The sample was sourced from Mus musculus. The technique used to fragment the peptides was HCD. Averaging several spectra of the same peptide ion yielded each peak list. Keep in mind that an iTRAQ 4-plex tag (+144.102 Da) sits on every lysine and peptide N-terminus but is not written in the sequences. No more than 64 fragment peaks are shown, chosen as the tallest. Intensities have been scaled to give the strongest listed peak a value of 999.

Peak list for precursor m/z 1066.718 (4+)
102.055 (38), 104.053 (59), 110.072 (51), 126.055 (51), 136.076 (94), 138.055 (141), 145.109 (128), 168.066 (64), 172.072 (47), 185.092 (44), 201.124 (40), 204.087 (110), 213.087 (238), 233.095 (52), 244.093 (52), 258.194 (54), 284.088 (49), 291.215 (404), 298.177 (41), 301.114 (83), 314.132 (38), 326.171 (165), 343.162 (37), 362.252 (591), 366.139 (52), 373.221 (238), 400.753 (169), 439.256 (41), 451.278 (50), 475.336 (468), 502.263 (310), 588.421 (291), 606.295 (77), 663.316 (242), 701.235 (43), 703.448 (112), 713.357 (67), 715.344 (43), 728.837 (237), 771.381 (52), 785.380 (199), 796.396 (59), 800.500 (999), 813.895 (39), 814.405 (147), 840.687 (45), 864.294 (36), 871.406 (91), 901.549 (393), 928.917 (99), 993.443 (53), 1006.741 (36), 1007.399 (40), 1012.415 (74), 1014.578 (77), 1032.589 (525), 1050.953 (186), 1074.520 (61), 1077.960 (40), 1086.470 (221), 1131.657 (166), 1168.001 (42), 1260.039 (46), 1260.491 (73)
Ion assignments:
ion	m/z
y1 +K	291.215
y2 +A	362.252
y3 +L	475.336
y4 +I	588.421
y5 +D	703.448
y6 +P	800.500
y6^2	400.753
y7 +T	901.549
y7^2	451.278
y8 +M	1032.589
y9 +V	1131.657
b1 +I	258.194
b2 +D	373.221
b3 +E	502.263
b5 +PN	713.357
b6 +T	814.405
b8 +PY	1074.520
b9^2 +H	606.295
b10^2 +N	663.316
b11^2 +M	728.837
b12^2 +I	785.380
b13^2 +G	813.895
b14^2 +D	871.406
b15^2 +D	928.917
b16^2 +E	993.443
b17^2 +D	1050.953
b18^2 +A	1086.470
b19^2 +Y	1168.001
y8-H2O	1014.578
b6-H2O	796.396
b18-NH3^2	1077.960
int(GN)	172.072
int(PD-CO)	185.092
int(PD)	213.087
int(MT)	233.095
int(NE)	244.093
int(EGN)	301.114
int(TPD)	314.132
int(PDI)	326.171
int(NEV)	343.162
int(PDIL)	439.256
immonium E	102.055
immonium M	104.053
immonium H	110.072
immonium Y	136.076
tag ion	145.109
Interpretation: IDEPNTPYHNMIGDDEDAYS[Phospho]DSEGNEVMTPDILAK, low, 45%; else IDEPNTPYHNMIGDDEDAYSDS[Phospho]EGNEVMTPDILAK, low, 45%; else IDEPNTPYHNMIGDDEDAY[Phospho]SDSEGNEVMTPDILAK, very low, 5%
The peaks do not settle the modification site.
From protein: Protein phosphatase inhibitor 2 (Ppp1r2, Q9DCL8)
Protein's organism: Mus musculus